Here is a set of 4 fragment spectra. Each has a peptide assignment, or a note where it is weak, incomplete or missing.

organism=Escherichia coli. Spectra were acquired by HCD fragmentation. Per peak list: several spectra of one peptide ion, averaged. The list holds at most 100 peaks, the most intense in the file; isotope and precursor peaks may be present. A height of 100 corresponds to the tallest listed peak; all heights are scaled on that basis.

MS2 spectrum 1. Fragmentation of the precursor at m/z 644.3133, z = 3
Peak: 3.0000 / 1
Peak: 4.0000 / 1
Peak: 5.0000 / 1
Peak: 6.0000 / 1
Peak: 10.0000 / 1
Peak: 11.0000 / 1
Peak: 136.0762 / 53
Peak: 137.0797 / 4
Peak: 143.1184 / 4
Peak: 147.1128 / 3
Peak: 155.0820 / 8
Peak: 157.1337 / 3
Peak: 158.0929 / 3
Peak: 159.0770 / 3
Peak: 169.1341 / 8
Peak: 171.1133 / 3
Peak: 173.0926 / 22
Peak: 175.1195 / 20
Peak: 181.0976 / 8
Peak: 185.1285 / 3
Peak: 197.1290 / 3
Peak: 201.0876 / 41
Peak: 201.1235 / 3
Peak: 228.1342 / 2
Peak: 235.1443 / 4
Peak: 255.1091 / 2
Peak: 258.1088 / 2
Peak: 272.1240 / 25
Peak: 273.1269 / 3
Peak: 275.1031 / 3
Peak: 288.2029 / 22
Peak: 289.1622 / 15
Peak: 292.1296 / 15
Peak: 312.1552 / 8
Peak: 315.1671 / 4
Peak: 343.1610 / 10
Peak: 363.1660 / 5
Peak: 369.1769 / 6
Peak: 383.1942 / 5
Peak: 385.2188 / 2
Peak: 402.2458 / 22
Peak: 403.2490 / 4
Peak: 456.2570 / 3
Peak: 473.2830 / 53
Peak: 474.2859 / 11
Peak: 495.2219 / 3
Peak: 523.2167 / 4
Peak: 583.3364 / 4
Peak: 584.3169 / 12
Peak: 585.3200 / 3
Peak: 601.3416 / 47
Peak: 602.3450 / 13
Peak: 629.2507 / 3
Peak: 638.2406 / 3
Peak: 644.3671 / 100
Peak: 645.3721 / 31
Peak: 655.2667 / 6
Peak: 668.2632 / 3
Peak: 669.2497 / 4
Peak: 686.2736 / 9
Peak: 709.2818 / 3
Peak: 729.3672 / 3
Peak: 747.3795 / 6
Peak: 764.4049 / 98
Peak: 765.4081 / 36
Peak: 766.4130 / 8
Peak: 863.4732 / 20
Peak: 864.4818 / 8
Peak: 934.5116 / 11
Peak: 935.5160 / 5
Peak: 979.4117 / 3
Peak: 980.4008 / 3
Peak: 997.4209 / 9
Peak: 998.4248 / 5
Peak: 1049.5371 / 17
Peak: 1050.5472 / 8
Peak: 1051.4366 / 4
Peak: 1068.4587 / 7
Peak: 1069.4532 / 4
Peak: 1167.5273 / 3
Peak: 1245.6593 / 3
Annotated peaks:
136.0762  imm(Y)
137.0797  imm(Y) iso1
143.1184  AV-CO internal
155.0820  GP internal
157.1337  AI-CO internal
158.0929  y1-NH3
169.1341  PV-CO internal
171.1133  AV internal
173.0926  a2
175.1195  y1
185.1285  AI internal
197.1290  PV internal
201.0876  b2
228.1342  IN internal
258.1088  AAN[+0.9840] internal
272.1240  b3
273.1269  b3 iso1
289.1622  y2
292.1296  YQ internal
312.1552  PVD internal
315.1671  a4
343.1610  b4
363.1660  YQA internal
369.1769  GPVD internal
383.1942  PVDA internal
385.2188  y3-NH3
402.2458  y3
403.2490  y3 iso1
456.2570  y4-NH3
473.2830  y4
474.2859  y4 iso1
584.3169  y5-NH3
585.3200  y5-NH3 iso1
601.3416  y5
602.3450  y5 iso1
629.2507  b7
668.2632  b8-H2O
669.2497  b8-NH3
686.2736  b8
747.3795  y6-NH3
764.4049  y6
765.4081  y6 iso1
766.4130  y6 iso2
863.4732  y7
864.4818  y7 iso1
934.5116  y8
935.5160  y8 iso1
979.4117  b11-H2O
980.4008  b11-NH3
997.4209  b11
998.4248  b11 iso1
1049.5371  y9
1050.5472  y9 iso1
1051.4366  b12-NH3
1068.4587  b12
1069.4532  b12 iso1
1167.5273  b13
1245.6593  y11
Match: AEAAN[+0.9840]GNGPVDAVYQAINR - leaning; AEAANGN[+0.9840]GPVDAVYQAINR - doubtful
Localization is not certain.
Protein: 2-isopropylmalate synthase (leuA, P09151)
Residues: 420-438
Protein's organism: Escherichia coli

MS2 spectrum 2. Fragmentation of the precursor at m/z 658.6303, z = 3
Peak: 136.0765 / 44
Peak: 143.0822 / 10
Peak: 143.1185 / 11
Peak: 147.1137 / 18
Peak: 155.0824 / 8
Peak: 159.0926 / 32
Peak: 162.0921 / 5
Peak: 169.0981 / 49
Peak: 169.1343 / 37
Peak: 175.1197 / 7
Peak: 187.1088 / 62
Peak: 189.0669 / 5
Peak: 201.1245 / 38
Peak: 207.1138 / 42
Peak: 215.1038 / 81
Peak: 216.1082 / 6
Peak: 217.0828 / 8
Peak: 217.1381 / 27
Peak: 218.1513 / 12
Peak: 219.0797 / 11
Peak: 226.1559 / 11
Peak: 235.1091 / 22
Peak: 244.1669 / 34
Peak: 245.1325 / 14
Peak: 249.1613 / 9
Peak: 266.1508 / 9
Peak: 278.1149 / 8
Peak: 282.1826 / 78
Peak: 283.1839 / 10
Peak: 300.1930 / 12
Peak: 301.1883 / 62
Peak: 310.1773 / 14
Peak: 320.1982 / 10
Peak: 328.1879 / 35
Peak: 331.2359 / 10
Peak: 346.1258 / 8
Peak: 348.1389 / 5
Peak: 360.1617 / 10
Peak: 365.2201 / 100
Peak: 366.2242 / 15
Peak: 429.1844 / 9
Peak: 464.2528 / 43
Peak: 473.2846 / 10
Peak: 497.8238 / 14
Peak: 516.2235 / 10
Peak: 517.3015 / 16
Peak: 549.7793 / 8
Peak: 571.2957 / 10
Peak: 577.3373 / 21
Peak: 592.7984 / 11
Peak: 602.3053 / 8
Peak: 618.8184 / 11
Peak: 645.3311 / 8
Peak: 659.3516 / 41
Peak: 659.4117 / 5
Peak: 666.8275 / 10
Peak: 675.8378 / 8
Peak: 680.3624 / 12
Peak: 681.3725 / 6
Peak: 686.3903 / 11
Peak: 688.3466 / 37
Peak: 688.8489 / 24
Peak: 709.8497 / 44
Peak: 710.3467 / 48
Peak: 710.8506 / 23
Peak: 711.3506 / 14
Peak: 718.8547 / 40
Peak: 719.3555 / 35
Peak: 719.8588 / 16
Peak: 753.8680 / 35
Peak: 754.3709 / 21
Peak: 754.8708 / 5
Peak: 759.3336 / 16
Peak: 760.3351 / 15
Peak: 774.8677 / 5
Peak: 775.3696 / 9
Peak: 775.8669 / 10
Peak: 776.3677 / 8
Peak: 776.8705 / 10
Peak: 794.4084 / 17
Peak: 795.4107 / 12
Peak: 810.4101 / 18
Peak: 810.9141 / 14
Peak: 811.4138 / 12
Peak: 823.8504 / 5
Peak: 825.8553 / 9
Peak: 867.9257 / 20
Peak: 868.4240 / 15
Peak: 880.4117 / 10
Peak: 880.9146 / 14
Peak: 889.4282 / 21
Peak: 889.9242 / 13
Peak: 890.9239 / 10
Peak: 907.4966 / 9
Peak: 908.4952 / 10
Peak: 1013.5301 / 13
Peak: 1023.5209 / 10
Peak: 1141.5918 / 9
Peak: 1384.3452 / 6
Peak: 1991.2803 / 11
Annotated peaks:
136.0765  imm(Y)
143.0822  b2
147.1137  y1
159.0926  imm(W)
201.1245  y2-NH3
218.1513  y2
331.2359  y3
517.3015  y5
680.3624  y6
681.3725  y6 iso1
794.4084  y7
795.4107  y7 iso1
907.4966  y8
908.4952  y8 iso1
Match: AASEEYN[+0.9840]WDLNYGEIAK - fairly confident
Modified residues: deamidation on N7
Monoisotopic mass: 1972.8691 Da
Protein: 6-phosphogluconate dehydrogenase, decarboxylating (gnd, P00350)
Residues: 342-358
Protein's organism: Escherichia coli

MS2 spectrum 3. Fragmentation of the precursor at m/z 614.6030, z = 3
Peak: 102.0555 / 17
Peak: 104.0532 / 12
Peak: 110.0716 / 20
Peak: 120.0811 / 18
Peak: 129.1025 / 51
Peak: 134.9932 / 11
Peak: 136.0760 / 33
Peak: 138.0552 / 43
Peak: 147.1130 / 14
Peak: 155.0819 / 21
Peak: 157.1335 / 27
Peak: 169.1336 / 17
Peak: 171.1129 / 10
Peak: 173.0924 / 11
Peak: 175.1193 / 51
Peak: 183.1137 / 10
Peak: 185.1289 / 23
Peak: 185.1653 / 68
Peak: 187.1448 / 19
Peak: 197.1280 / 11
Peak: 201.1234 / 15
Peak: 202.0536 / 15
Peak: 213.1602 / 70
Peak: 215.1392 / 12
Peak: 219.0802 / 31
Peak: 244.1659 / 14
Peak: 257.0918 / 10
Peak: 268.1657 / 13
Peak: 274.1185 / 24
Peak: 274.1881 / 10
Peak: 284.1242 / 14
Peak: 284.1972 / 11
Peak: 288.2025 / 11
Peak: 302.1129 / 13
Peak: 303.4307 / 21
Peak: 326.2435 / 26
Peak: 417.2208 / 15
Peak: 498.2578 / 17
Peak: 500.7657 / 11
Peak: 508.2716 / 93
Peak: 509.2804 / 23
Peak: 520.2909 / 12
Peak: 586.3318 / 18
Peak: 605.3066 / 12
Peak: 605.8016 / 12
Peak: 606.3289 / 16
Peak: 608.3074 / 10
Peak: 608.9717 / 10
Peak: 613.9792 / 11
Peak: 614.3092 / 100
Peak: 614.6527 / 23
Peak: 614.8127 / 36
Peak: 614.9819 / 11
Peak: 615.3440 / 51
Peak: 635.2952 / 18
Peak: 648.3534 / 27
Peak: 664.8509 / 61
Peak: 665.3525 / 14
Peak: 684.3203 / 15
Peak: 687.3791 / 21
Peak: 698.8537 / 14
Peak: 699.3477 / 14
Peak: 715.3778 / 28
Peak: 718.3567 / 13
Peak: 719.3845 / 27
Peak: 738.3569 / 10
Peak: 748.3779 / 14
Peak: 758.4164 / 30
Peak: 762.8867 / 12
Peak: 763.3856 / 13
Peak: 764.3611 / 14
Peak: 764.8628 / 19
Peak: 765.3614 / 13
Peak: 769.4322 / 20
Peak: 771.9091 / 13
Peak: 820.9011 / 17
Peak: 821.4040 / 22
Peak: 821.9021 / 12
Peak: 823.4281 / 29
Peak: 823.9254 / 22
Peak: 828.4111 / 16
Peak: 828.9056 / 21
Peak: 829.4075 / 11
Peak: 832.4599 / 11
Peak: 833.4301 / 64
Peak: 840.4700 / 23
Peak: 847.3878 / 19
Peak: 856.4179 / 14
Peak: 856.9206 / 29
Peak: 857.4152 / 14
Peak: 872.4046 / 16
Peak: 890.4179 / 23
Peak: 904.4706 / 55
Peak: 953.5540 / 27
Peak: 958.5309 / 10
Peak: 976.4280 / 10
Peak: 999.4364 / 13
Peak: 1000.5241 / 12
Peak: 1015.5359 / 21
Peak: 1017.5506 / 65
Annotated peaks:
102.0555  imm(E)
104.0532  imm(M)
110.0716  imm(H)
136.0760  imm(Y)
155.0819  b2-CH4SO
175.1193  y1
219.0802  b2
268.1657  b3-CH4SO
498.2578  y3
684.3203  y5
847.3878  y6
976.4280  y7
Match: AM[+15.9949]LAGMSSTEYADWHR - fairly confident
Modified residues: oxidation on M2
Monoisotopic mass: 1840.7873 Da

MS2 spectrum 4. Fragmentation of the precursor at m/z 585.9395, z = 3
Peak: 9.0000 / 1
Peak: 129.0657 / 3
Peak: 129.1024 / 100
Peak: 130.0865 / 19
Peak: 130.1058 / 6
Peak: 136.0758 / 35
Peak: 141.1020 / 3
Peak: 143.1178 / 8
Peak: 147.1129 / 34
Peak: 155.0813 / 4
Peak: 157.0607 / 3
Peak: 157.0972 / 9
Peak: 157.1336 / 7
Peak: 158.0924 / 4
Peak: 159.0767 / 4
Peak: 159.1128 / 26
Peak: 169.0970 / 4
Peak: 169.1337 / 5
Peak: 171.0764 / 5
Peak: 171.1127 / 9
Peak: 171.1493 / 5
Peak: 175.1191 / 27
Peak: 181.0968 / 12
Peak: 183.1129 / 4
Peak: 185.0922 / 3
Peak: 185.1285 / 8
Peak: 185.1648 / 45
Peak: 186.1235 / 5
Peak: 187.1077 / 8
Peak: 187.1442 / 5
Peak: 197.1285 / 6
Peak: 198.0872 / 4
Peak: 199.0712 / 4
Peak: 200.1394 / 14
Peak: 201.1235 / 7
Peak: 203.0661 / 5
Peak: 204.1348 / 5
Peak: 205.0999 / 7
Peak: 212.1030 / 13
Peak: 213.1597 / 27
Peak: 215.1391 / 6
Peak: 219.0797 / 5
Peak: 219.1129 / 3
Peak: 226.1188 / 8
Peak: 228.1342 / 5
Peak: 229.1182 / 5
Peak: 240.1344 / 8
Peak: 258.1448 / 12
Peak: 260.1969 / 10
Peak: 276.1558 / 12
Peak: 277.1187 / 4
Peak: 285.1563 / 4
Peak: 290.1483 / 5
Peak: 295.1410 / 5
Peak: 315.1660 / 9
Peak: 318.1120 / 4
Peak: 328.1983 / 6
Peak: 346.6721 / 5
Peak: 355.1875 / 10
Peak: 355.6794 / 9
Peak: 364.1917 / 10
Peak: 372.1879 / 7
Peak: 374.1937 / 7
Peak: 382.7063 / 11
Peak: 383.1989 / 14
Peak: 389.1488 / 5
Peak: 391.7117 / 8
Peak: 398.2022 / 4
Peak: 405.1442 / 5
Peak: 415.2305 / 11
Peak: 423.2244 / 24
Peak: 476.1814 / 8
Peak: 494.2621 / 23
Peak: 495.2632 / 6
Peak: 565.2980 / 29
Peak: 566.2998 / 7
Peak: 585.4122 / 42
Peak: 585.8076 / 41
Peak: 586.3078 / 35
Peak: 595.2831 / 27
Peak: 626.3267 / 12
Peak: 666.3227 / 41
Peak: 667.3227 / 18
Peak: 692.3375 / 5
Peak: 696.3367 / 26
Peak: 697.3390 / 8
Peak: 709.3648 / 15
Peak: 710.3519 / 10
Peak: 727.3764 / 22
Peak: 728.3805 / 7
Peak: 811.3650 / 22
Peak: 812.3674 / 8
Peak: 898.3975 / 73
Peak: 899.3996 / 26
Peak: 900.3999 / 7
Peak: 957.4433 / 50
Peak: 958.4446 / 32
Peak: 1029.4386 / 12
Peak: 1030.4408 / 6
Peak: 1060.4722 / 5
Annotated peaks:
129.1024  y1-H2O
130.0865  y1-NH3
130.1058  y1-H2O iso1
147.1129  y1
183.1129  b2-NH3
200.1394  b2
258.1448  y2-H2O
276.1558  y2
290.1483  AAF internal
318.1120  DMA internal
328.1983  b3
355.1875  b7-H2O 2+
355.6794  b7-NH3 2+
364.1917  b7 2+
389.1488  DMAA internal
398.2022  b4-NH3
405.1442  SDMA internal
415.2305  b4
423.2244  y3
494.2621  y4
495.2632  y4 iso1
565.2980  y5
566.2998  y5 iso1
626.3267  b6
696.3367  y6
697.3390  y6 iso1
709.3648  b7-H2O
710.3519  b7-NH3
727.3764  b7
728.3805  b7 iso1
811.3650  y7
812.3674  y7 iso1
898.3975  y8
899.3996  y8 iso1
900.3999  y8 iso2
1029.4386  y9
1030.4408  y9 iso1
1060.4722  b10
Match: AKQSPNTMSDMAAFEK - confident
Modified residues: none
Monoisotopic mass: 1754.7968 Da
Protein: Cytochrome bo(3) ubiquinol oxidase subunit 2 (cyoA, P0ABJ1)
Residues: 238-253
Protein's organism: Escherichia coli